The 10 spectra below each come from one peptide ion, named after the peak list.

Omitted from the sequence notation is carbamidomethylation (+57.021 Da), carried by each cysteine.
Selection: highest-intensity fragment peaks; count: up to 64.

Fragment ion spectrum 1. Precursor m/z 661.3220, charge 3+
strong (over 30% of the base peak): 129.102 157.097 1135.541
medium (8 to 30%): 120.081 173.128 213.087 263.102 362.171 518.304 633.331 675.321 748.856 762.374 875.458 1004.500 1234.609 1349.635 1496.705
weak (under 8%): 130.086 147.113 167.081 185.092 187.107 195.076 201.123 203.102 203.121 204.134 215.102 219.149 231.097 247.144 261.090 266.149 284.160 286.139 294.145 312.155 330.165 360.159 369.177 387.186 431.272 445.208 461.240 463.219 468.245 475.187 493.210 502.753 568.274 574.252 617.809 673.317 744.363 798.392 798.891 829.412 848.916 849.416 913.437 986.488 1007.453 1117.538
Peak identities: y1 (147.113); y2 (204.134); y4 (431.272); y5 (518.304); y7 (762.374); y8 (875.458); y9 (1004.500); y9(2+) (502.753); y10 (1135.541); y10(2+) (568.274); y11 (1234.609); y11(2+) (617.809); y12(2+) (675.321); y13 (1496.705); y13(2+) (748.856); y14(2+) (798.392); y15(2+) (848.916); y16(2+) (913.437); b2 (157.097); b3 (286.139); b4 (387.186); b12 (1349.635); y1-17 (130.086); y2-17 (187.107); y7-18 (744.363); y9-18 (986.488); y10-18 (1117.538); b4-18 (369.177); b5-18 (468.245); b8-18 (829.412); a2 (129.102); int(TV-28) (173.128); int(TV) (201.123); int(ET-28) (203.102); int(ET-18) (213.087); int(DV) (215.102); int(VF-28) (219.149); int(ET) (231.097); int(VF) (247.144); int(ME) (261.090); int(FD) (263.102); int(VET-18) (312.155); int(VET) (330.165); int(VME) (360.159); int(VFD) (362.171); int(VFDV) (461.240); int(TVFD) (463.219); int(DVME) (475.187); int(FDVM) (493.210); imm. F (120.081); y14(2+) M+1 (798.891); y15(2+) M+1 (849.416)
Potential peptides:
- GVETVFDVMELEDSARGK: 99%
Modified residues: none
Share of listed intensity explained: 92%
Protein match: U5 small nuclear ribonucleoprotein 200 kDa helicase (LOC113505650, A0A7E5WTU0)

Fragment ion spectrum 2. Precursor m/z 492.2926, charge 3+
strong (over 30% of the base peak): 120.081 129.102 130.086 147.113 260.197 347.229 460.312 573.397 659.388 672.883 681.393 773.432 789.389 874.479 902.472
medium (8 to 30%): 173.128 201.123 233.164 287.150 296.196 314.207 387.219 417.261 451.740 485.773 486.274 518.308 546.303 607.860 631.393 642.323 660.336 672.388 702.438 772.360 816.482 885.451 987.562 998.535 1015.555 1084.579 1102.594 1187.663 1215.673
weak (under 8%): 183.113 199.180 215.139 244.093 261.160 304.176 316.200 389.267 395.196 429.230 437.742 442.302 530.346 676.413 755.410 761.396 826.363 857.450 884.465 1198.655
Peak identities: y1 (147.113); y2 (260.197); y3 (347.229); y4 (460.312); y5 (573.397); y6 (702.438); y7 (816.482); y10(2+) (607.860); y11(2+) (681.393); b2 (261.160); b3 (417.261); b4 (530.346); b5 (659.388); b6 (773.432); b6(2+) (387.219); b7 (902.472); b7(2+) (451.740); b8 (1015.555); b10 (1215.673); y1-18 (129.102); y1-17 (130.086); y4-18 (442.302); y11-18(2+) (672.388); y11-17(2+) (672.883); b7-18 (884.465); b7-17 (885.451); b8-17 (998.535); b10-17 (1198.655); a2 (233.164); a3 (389.267); a5 (631.393); a7 (874.479); a8 (987.562); int(IS-28) (173.128); int(IS-18) (183.113); int(IS) (201.123); int(EN) (244.093); int(IIS-18) (296.196); int(FR) (304.176); int(IIS) (314.207); int(FRLE) (546.303); imm. F (120.081)
Potential peptides:
- IFRLENEIISLK: 99%
Modified residues: none
Share of listed intensity explained: 83%
Protein match: Nucleoprotein TPR (LOC113495827, A0A7E5VQQ7)

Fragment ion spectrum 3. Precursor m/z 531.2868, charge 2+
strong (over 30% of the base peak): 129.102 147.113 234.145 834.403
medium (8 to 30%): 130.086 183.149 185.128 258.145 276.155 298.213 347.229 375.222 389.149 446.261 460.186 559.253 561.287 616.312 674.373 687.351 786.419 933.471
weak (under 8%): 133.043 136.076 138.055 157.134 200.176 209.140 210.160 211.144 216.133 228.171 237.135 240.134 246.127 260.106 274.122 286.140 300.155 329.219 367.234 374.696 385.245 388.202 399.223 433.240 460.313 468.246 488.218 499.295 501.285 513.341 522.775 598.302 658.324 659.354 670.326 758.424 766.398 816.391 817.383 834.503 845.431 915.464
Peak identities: y1 (147.113); y2 (276.155); y3 (375.222); y4 (446.261); y5 (561.287); y6 (674.373); y7 (834.403); y8 (933.471); b2 (228.171); b3 (388.202); b4 (501.285); b5 (616.312); b6 (687.351); b7 (786.419); b8 (915.464); y1-18 (129.102); y1-17 (130.086); y2-18 (258.145); y7-18 (816.391); y7-17 (817.383); b2-18 (210.160); b2-17 (211.144); b5-18 (598.302); b6-17 (670.326); a2 (200.176); a6 (659.354); a7 (758.424); parent-17(2+) (522.775); int(CI-28) (246.127); int(VC) (260.106); int(CI) (274.122); int(DAV) (286.140); int(IDA) (300.155); int(CID) (389.149); int(IDAV) (399.223); int(CIDA) (460.186); int(VCID) (488.218); imm. C(cam) (133.043)
Potential peptides:
- KVCIDAVEK: 99%
Modified residues: only the fixed ones
Share of listed intensity explained: 72%
Protein match: Conserved oligomeric Golgi complex subunit 4 (LOC113501375, A0A7E5WCD6)

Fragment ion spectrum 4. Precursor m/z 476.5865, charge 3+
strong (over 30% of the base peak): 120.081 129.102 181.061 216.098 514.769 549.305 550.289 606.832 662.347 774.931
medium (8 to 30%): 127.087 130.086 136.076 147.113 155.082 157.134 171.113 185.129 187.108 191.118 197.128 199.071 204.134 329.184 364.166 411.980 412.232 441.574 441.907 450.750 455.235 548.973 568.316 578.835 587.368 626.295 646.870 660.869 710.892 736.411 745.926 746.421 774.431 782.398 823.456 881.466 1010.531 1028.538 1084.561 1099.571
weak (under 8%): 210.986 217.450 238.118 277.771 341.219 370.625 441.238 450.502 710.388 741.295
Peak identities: y1 (147.113); y2 (204.134); y3 (364.166); y5 (626.295); y6 (782.398); y7 (881.466); y7(2+) (441.238); y8 (1028.538); y8(2+) (514.769); y9 (1099.571); y9(2+) (550.289); y10(2+) (606.832); b2 (216.098); b3 (329.184); y1-18 (129.102); y1-17 (130.086); y2-17 (187.108); y11-17(2+) (662.347); b2-17 (199.071); int(LA-28) (157.134); int(LA) (185.129); imm. F (120.081); imm. Y (136.076)
Potential peptides:
- SQLAFVRVYCGK: 99%
Modified residues: only the fixed ones
Share of listed intensity explained: 57%
Protein match: Host cell factor 1-like (LOC113493003, A0A7E5VE77)

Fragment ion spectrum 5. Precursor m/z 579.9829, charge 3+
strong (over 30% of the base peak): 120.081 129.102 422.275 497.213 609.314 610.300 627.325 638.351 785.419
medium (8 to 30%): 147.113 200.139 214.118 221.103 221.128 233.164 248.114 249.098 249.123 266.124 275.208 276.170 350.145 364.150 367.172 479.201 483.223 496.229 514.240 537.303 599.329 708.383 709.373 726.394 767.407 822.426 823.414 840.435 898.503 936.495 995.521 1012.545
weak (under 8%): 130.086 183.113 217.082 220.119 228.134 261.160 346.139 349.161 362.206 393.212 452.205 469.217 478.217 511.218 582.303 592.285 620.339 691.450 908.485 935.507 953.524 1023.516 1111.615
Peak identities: y1 (147.113); y2 (275.208); y3 (422.275); y4 (537.303); y5 (638.351); y6 (785.419); y6(2+) (393.212); y7 (898.503); y8 (1012.545); y9 (1111.615); b2 (266.124); b3 (367.172); b4 (514.240); b5 (627.325); b6 (726.394); b7 (840.435); b8 (953.524); y1-18 (129.102); y1-17 (130.086); y5-18 (620.339); y6-18 (767.407); y8-17 (995.521); b2-18 (248.114); b2-17 (249.098); b3-18 (349.161); b3-17 (350.145); b4-18 (496.229); b4-17 (497.213); b5-18 (609.314); b5-17 (610.300); b6-18 (708.383); b6-17 (709.373); b7-18 (822.426); b7-17 (823.414); b8-18 (935.507); b8-17 (936.495); a5 (599.329); int(NL-28) (200.139); int(VN) (214.118); int(TD) (217.082); int(TF-28) (221.128); int(NL) (228.134); int(FL-28) (233.164); int(TF) (249.123); int(FL) (261.160); int(FK) (276.170); int(FTD-18) (346.139); int(TFL) (362.206); int(FTD) (364.150); int(FTDF) (511.218); imm. F (120.081)
Potential peptides:
- QHTFLVNLFTDFKK: 99%
Modified residues: none
Share of listed intensity explained: 92%
Protein match: Eukaryotic translation initiation factor 3 subunit B (LOC113494682, A0A7E5VL21)

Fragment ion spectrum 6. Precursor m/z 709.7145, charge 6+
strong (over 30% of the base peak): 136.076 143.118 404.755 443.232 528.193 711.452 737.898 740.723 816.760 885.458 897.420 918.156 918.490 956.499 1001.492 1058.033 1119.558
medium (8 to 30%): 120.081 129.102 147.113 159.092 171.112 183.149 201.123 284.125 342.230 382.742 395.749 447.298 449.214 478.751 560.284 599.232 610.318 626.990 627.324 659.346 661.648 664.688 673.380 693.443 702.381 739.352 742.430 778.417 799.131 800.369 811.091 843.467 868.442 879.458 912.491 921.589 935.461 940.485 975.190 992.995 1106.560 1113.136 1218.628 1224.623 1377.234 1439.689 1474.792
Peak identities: y1 (147.113); y5 (673.380); y7 (885.458); y7(2+) (443.232); y8 (956.499); y8(2+) (478.751); y9 (1119.558); y9(2+) (560.284); y10 (1218.628); b2 (171.112); b7 (711.452); b8(2+) (404.755); b9 (921.589); b24(3+) (799.131); y1-18 (129.102); b7-18 (693.443); b8-18(2+) (395.749); a2 (143.118); int(SL) (201.123); int(PGE) (284.125); int(PGEED) (528.193); int(PDFNHK) (739.352); imm. F (120.081); imm. Y (136.076); imm. W (159.092)
Potential peptides:
- GLGLRITPLPAGHSLGGTVWRIAAPGEEDIVYAPDFNHKK: 90%
Modified residues: none
Share of listed intensity explained: 48%
Protein match: Cleavage and polyadenylation specificity factor subunit 2 (LOC113492478, A0A7E5VBS3)

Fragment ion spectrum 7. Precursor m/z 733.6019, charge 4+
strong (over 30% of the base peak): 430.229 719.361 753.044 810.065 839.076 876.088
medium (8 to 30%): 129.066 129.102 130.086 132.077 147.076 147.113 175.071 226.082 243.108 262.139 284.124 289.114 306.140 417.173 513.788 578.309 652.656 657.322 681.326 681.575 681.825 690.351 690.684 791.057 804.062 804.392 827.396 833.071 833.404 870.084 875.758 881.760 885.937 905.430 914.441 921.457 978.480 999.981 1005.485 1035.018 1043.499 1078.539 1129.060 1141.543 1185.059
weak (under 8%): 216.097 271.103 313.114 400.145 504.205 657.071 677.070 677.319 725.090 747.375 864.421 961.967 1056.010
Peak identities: y1 (147.113); y2 (262.139); y4 (430.229); y11(2+) (513.788); y12(2+) (578.309); y18(2+) (885.937); y19(2+) (921.457); y20(2+) (978.480); y20(3+) (652.656); y21(2+) (1035.018); y21(3+) (690.351); y22(2+) (1078.539); y22(3+) (719.361); y23(2+) (1129.060); y23(3+) (753.044); y24(3+) (791.057); y25(3+) (810.065); y26(3+) (839.076); y27(3+) (881.760); b2 (175.071); b3 (289.114); b4 (417.173); b5 (504.205); y1-18 (129.102); y1-17 (130.086); b3-18 (271.103); b4-17 (400.145); a2 (147.076); int(GA) (129.066); int(QS) (216.097); int(NQ) (243.108); int(PAD) (284.124); y21(3+) M+1 (690.684)
Potential peptides:
- SSNQSGNTSLNASGAERDEARGAGLAPADK: 99%
Modified residues: none
Share of listed intensity explained: 65%
Protein match: Enhancer of mRNA-decapping protein 4 isoform X1 (LOC113501101, A0A7E5WB31)

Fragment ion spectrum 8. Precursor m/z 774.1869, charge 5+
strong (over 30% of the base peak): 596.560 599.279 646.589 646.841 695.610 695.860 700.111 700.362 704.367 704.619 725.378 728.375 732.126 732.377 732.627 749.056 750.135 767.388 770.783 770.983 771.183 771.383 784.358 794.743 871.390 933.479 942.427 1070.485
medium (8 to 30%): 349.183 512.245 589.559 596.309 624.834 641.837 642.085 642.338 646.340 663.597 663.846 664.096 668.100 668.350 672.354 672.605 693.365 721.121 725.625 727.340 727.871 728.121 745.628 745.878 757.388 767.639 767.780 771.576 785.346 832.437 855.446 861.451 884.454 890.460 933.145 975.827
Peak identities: y3 (349.183); y4 (512.245); y5 (599.279); y6 (727.340); y7 (784.358); y8 (871.390); y9 (942.427); y10 (1070.485); b6 (757.388); b18(3+) (725.378); b19(3+) (749.056); b20(3+) (794.743); b21(3+) (832.437); b22(3+) (861.451); b23(3+) (890.460); b24(3+) (933.145); b25(3+) (975.827); b11-18(2+) (672.354); parent-17(5+) (770.783); parent-17(5+) M+1 (770.983); parent-17(5+) M+2 (771.183); parent-17(5+) M+3 (771.383); b24(3+) M+1 (933.479)
Potential peptides:
- TRLEQEIATYRRLLEGEDAHLSSQQASGQSYSSR: 90%
Modified residues: none
Share of listed intensity explained: 44%
Protein match: Keratin, type I cytoskeletal 16 (KRT16, P08779)

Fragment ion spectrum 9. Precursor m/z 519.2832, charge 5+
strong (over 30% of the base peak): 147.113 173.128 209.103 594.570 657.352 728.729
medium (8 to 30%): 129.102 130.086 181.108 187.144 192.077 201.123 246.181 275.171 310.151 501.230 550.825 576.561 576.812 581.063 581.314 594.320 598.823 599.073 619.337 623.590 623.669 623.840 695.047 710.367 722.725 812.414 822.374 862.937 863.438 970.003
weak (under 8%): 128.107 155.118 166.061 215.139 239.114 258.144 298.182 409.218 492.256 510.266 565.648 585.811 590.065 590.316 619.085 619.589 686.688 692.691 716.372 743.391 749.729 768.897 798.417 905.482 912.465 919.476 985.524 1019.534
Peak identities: y1 (147.113); y2 (246.181); y9(2+) (550.825); y14(3+) (565.648); y16(3+) (623.669); y17(2+) (985.524); y17(3+) (657.352); y18(3+) (695.047); y19(3+) (728.729); b2 (201.123); b4 (409.218); b5 (510.266); y1-18 (129.102); y1-17 (130.086); b5-18 (492.256); a2 (173.128); int(AHT) (310.151)
Potential peptides:
- TVAHTLTSSATRHEQRVLTQEVK: 90%
Modified residues: none
Share of listed intensity explained: 42%
Protein match: Protein 4.1 homolog isoform X1 (LOC113494423, A0A7E5VJS5)

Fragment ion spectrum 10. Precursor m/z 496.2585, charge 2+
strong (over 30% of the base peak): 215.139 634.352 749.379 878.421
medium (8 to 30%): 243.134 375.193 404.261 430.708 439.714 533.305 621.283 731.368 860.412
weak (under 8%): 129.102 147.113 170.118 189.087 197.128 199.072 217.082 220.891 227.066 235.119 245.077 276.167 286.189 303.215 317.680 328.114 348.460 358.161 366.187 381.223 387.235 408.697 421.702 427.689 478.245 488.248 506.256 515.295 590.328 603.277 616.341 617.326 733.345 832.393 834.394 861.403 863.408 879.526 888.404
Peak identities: y1 (147.113); y2 (303.215); y3 (404.261); y4 (533.305); y5 (634.352); y5(2+) (317.680); y6 (749.379); y6(2+) (375.193); y7 (878.421); y7(2+) (439.714); b2 (243.134); b3 (358.161); y1-18 (129.102); y2-17 (286.189); y3-17 (387.235); y4-18 (515.295); y5-18 (616.341); y5-17 (617.326); y6-18 (731.368); y6-18(2+) (366.187); y7-18 (860.412); y7-18(2+) (430.708); a2 (215.139); int(DT-28) (189.087); int(DT-18) (199.072); int(DT) (217.082); int(ED-18) (227.066); int(ED) (245.077); int(TETR) (488.248)
Potential peptides:
- LEDTETRK: 99%
Modified residues: none
Share of listed intensity explained: 85%
Protein match: Uncharacterized protein LOC113501504 isoform X1 (LOC113501504, A0A7E5WE84)

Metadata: The sample originates from Trichoplusia ni. Experimental condition: strain: High Five cells; material: purified recombinant human UBR4/KCMF1/CALM1 complex with copurified insect proteins; extract: HisTrap affinity and size-exclusion purification. Proteolysis: trypsin. Mass spectrometer Orbitrap Exploris 480, fragmentation HCD.